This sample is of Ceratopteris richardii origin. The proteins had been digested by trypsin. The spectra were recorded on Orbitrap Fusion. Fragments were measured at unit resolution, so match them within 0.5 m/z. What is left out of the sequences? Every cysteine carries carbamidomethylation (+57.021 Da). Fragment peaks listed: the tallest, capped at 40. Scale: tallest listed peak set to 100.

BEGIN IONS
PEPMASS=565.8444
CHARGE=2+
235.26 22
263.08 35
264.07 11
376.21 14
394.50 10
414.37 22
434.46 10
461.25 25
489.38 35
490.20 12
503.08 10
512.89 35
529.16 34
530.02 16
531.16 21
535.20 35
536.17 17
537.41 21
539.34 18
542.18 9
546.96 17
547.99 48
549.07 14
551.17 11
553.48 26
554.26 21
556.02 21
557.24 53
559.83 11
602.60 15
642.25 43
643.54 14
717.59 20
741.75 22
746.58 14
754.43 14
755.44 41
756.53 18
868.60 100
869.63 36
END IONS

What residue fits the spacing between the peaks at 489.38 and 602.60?
The distance between the peaks is 113.22, which fits the residue mass of leucine or isoleucine (L/I), 113.08.

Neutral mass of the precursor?
1129.674 Da = 2 × (m/z − 1.00728).

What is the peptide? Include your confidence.
YVIIIDPGIK (secure)

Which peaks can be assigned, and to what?
868.60: y8, 557.24: precursor-18^2+, 642.25: y6, 755.44: y7, 869.63: y8 M+1, 489.38: b4, 263.08: b2, 529.16: y5, 461.25: a4, 235.26: a2, 414.37: y4, 717.59: b6, 756.53: y7 M+1, 530.02: y5 M+1, 602.60: b5, 376.21: b3, 490.20: b4 M+1

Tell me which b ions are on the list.
b2, b3, b4, b5 and b6.